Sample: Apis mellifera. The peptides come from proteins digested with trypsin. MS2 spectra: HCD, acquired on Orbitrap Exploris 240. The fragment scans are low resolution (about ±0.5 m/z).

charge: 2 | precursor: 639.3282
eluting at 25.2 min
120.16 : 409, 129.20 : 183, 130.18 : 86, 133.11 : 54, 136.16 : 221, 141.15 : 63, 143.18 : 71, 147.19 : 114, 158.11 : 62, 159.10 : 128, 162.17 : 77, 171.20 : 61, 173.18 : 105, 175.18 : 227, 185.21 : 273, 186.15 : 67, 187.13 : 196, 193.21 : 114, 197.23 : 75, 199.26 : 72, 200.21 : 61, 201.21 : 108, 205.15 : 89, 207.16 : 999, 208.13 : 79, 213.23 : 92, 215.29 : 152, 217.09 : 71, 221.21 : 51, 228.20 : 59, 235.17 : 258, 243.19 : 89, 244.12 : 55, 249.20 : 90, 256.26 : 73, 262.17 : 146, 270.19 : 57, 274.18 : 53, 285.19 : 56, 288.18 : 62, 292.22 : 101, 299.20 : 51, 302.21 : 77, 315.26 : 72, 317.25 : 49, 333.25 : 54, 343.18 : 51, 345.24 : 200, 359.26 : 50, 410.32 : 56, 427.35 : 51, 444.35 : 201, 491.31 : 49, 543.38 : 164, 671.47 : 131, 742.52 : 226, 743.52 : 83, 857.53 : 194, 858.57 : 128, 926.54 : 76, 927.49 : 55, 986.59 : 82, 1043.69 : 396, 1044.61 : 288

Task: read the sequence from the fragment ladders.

At charge 2+, a precursor m/z of 639.3282 gives a neutral mass of 1276.642 Da.

Beginning at water plus a proton (19.018), read the y ions from the C-terminus:
y1 175.18: +156.16 = R
y2 288.18: +113.00 = L/I
y3 345.24: +57.06 = G
y4 444.35: +99.11 = V
y5 543.38: +99.03 = V
y6 671.47: +128.09 = K/Q
y7 742.52: +71.05 = A
y8 857.53: +115.01 = D
y9 986.59: +129.06 = E
y10 1043.69: +57.10 = G
The last y ion falls 233.96 short of MH+, which corresponds to a gap that this step does not resolve

Starting from a proton (1.007), the b series reads from the N-terminus:
b ion 235.17: +234.16 = a gap that this step does not resolve
b ion 292.22: +57.05 = G

These steps get as far as {234.16}GEDA(K/Q)VVGLR, leaving the gaps open. Any L could be I.

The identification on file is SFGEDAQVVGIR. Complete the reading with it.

SF weighs 234.100, for the gap of 234.16.
Whole peptide: calculated 1276.641 Da, measured 1276.642.

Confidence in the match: 0.99
Labelled peaks:
* 207.16 = a2
* 120.16 = immonium F
* 1043.69 = y10
* 1044.61 = y10+i
* 235.17 = b2
* 175.18 = y1
* 742.52 = y7
* 444.35 = y4
* 345.24 = y3
* 857.53 = y8
* 543.38 = y5
* 671.47 = y6
* 858.57 = y8+i
* 292.22 = b3
* 743.52 = y7+i
* 986.59 = y9
* 217.09 = b2-H2O
* 288.18 = y2
* 158.11 = y1-NH3
* 270.19 = y2-H2O
* 274.18 = b3-H2O
* 427.35 = y4-NH3